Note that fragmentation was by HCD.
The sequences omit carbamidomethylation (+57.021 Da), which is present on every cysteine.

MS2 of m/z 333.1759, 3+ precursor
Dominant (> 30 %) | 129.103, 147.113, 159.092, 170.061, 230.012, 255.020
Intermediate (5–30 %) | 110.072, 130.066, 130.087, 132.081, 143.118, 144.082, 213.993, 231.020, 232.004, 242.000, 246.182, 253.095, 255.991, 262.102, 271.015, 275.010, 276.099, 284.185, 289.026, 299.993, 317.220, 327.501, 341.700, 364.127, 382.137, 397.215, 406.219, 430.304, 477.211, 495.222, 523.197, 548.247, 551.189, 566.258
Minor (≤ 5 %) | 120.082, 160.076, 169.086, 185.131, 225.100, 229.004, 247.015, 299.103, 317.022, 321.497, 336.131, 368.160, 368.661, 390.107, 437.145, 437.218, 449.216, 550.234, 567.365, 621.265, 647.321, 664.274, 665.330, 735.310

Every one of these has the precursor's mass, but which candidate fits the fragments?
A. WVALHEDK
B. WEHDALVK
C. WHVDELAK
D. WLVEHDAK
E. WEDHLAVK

The answer is E, WEDHLAVK.

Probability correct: 0.99
Fragment annotation:
110.072 immonium H
129.103 y1-H2O
130.087 y1-NH3
147.113 y1
159.092 immonium W
246.182 y2
284.185 y5(2+)
317.220 y3
327.501 precursor-NH3(3+)
341.700 y6(2+)
364.127 int. EDH-H2O
382.137 int. EDH
397.215 y7-H2O(2+)
406.219 y7(2+)
430.304 y4
437.218 int. DHLA
495.222 int. EDHL
567.365 y5